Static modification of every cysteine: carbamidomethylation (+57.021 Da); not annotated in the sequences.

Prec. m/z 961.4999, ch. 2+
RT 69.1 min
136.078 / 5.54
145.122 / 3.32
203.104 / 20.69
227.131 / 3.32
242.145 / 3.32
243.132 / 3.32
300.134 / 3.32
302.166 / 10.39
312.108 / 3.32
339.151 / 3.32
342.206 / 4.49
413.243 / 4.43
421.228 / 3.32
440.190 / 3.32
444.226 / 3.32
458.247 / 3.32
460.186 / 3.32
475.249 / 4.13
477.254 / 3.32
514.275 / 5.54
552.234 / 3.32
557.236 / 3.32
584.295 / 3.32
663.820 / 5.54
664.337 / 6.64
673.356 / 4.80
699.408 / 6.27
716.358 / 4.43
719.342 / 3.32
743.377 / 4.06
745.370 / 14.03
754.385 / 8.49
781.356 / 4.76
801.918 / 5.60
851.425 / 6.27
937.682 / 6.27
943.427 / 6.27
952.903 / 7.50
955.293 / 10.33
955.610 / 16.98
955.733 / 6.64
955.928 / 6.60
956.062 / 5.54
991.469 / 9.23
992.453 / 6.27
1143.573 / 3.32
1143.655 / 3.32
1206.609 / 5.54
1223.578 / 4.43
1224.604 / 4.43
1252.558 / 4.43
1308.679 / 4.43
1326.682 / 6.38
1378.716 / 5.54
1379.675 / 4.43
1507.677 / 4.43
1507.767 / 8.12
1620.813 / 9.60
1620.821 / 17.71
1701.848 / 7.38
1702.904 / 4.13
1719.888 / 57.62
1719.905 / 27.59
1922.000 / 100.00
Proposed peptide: ELVATGKPEAFGGSYLVPS (confidence 70%)
Precursor neutral mass: 1920.985 Da
Ion assignments:
136.08: immonium Y
203.10: y2
243.13: b2
302.17: y3
342.21: b3
413.24: b4
664.34: b14-NH3²⁺
699.41: b7
745.37: b15-H2O²⁺
754.39: b15²⁺
801.92: b16-H2O²⁺
1223.58: y12
1326.68: b14-H2O
1507.77: b15
1620.82: b16
1702.90: b17-NH3
1719.89: b17
1922.00: prec

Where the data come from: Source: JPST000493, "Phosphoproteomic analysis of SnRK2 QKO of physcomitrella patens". Recorded for this sample: organism: Physcomitrella patens. Digestion of the proteins employed trypsin. Run on TripleTOF 5600.